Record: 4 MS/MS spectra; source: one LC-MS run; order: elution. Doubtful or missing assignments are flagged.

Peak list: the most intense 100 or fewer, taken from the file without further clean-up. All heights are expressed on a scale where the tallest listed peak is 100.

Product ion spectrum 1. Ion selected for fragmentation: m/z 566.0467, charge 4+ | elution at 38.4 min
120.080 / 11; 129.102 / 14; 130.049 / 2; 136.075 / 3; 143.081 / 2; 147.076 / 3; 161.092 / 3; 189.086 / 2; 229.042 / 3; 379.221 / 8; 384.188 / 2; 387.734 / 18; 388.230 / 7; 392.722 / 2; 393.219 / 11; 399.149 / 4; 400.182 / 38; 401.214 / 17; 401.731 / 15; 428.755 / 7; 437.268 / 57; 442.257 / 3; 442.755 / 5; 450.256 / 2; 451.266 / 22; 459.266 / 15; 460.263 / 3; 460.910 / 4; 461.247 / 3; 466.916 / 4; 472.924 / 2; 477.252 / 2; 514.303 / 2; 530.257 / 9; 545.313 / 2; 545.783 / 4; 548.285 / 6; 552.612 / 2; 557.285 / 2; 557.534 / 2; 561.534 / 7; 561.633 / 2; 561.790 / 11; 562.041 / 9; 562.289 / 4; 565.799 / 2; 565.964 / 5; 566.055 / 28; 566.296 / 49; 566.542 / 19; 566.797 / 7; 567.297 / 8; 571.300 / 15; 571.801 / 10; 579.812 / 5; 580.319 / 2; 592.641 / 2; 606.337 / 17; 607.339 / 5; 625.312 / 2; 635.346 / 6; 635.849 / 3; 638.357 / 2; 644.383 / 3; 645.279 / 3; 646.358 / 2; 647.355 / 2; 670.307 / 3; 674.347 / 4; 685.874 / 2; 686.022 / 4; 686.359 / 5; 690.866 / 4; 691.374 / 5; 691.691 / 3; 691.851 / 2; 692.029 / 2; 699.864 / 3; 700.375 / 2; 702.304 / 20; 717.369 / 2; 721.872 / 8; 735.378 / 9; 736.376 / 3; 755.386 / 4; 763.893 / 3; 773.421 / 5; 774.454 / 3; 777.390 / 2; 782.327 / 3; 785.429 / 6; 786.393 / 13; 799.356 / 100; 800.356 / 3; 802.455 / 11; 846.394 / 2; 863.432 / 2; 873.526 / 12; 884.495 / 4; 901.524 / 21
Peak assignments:
imm(F)	120.080
y2-H2O	143.081
y2	161.092
b2	189.086
y4	388.230
y5	459.266
b12+++	466.916
b14+++	552.612
precursor-H2O++++	561.534
precursor-NH3++++	561.790
precursor-NH3++++ isotope	562.041
precursor-NH3++++ 2nd isotope	562.289
b10++	571.300
b10++ isotope	571.801
y6	606.337
y6 isotope	607.339
b16+++	625.312
b11++	635.346
b11++ isotope	635.849
b12-H2O++	690.866
y18+++	691.691
y18+++ isotope	692.029
b12++	699.864
y7-H2O	717.369
y7	735.378
y7 isotope	736.376
b13-NH3++	755.386
b13++	763.893
y8-NH3	846.394
y8	863.432
Best candidate: STPVRREVTDKEQEFAARAA, 0.90
Mass error: +0.7 ppm; Explained intensity: 21%; Bonds covered: 9 of 19; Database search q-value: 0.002; Measured neutral mass: 2260.158 Da

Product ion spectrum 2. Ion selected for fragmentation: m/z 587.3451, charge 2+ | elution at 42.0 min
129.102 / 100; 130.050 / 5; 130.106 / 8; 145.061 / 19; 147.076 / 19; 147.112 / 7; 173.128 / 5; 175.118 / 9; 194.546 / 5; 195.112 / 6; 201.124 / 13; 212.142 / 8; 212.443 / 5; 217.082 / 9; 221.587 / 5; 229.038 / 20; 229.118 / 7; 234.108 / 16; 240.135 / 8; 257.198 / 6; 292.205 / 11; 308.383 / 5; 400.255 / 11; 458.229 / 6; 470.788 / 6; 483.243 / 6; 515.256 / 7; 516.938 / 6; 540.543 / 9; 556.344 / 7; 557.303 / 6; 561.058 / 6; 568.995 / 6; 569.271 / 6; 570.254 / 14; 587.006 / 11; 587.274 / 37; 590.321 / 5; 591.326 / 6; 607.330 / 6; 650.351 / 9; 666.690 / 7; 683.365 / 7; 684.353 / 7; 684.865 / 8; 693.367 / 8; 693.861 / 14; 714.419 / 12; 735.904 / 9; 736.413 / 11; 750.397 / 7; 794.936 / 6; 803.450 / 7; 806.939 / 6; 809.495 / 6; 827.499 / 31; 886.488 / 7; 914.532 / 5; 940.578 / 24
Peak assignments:
y2	147.076
y3	234.108
b2	257.198
b9++	470.788
b5	556.344
b7	714.419
b8-H2O	809.495
b8	827.499
b9	940.578
Best candidate: KKAIN[Deamidated]GTLLSGA, 0.95
Mass error: -0.7 ppm; Explained intensity: 20%; Bonds covered: 6 of 11; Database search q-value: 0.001; Measured neutral mass: 1172.676 Da

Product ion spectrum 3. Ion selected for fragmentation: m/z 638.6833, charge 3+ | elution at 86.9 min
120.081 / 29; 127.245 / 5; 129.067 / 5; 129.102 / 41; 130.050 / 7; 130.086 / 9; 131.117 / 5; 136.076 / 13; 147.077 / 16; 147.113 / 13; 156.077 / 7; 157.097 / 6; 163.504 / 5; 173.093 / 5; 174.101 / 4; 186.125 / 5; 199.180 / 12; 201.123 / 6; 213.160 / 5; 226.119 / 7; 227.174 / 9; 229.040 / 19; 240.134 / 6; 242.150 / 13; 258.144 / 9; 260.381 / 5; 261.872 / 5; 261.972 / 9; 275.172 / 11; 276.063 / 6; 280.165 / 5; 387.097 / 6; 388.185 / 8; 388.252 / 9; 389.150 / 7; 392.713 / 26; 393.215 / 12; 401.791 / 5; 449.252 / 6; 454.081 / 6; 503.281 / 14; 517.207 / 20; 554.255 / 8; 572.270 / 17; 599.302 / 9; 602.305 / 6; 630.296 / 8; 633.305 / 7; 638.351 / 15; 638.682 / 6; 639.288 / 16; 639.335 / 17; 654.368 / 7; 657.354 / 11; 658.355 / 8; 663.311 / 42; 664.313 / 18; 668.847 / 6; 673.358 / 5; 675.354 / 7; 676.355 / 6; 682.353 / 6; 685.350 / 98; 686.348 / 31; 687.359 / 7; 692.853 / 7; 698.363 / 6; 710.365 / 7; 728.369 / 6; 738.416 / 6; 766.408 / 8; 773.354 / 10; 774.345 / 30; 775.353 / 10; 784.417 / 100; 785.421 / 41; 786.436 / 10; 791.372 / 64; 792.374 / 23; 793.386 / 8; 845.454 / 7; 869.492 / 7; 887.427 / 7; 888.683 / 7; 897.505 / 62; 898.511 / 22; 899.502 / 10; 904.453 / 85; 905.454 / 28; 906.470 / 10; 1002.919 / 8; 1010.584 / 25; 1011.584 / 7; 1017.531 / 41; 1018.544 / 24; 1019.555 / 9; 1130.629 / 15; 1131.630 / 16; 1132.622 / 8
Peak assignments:
y1-H2O	129.102
y1-NH3	130.086
y1	147.113
int. LL-CO	199.180
int. SI	201.123
int. IV	213.160
int. LL	227.174
int. LQ	242.150
y2-NH3	258.144
y2	275.172
int. C[Carbamidomethyl]D	276.063
b3	388.185
y3	388.252
int. C[Carbamidomethyl]DI	389.150
b7++	392.713
b7++ isotope	393.215
b8++	449.252
y4	503.281
int. LQC[Carbamidomethyl]D	517.207
b5-H2O	554.255
b5	572.270
precursor+++	638.682
a6	657.354
a6 isotope	658.355
y5	663.311
y5 isotope	664.313
b6	685.350
b6 isotope	686.348
b7-H2O	766.408
y6-H2O	773.354
y6-NH3	774.345
y6-NH3 isotope	775.353
b7	784.417
b7 isotope	785.421
y6	791.372
y6 isotope	792.374
y7-NH3	887.427
b8	897.505
b8 isotope	898.511
y7	904.453
y7 isotope	905.454
b9	1010.584
b9 isotope	1011.584
y8	1017.531
y9	1130.629
y9 isotope	1131.630
Best candidate: KSD[Carbamidomethyl]PSIVLLLQC[Carbamidomethyl]DIQK, 0.35 or [Carbamidomethyl]-KSDPSIVLLLQC[Carbamidomethyl]DIQK, 0.30 or K[Carbamidomethyl]SDPSIVLLLQC[Carbamidomethyl]DIQK, 0.20
The site of the modification is ambiguous.
Measured neutral mass: 1913.028 Da

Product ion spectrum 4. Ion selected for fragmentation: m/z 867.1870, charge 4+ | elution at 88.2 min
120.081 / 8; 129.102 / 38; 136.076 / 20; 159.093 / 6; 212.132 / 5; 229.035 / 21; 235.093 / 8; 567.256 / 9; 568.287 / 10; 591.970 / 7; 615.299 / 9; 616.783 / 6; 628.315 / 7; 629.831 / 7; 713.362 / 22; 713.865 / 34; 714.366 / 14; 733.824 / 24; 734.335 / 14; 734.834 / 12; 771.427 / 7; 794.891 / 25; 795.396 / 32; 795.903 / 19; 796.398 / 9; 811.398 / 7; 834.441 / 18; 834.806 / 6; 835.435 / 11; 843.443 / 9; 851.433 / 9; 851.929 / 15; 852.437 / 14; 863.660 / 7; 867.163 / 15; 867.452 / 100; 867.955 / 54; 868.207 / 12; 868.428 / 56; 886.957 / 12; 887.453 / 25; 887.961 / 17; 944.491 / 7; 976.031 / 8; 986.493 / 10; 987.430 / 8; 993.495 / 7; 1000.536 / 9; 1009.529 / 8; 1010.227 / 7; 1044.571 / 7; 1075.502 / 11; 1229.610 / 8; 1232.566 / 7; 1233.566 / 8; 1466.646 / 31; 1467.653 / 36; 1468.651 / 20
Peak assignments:
imm(F)	120.081
imm(Y)	136.076
y2	235.093
b12++	615.299
b14++	713.362
b14++ isotope	713.865
b14++ 2nd isotope	714.366
y14++	733.824
b15++	794.891
b15++ isotope	795.396
b15++ 2nd isotope	795.903
b15++ 3rd isotope	796.398
b16++	851.433
b16++ isotope	851.929
b16++ 2nd isotope	852.437
b17++	886.957
b17++ isotope	887.453
b17++ 2nd isotope	887.961
b12	1229.610
y14	1466.646
y14 isotope	1467.653
y14 2nd isotope	1468.651
Best candidate: KATKSPEEGAETPVYLALLPPDAEGPHGQFVSE with an M+1 precursor, 0.60
Measured neutral mass: 3464.719 Da (M+1 peak)

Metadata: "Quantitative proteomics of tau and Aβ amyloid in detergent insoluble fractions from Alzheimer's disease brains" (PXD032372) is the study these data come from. The biological material was derived from Homo sapiens. Experimental condition: material: frontal cortex; clinical group: Alzheimer's disease. The protease here was Lys-N. Mass spectrometer Orbitrap Eclipse, fragmentation HCD.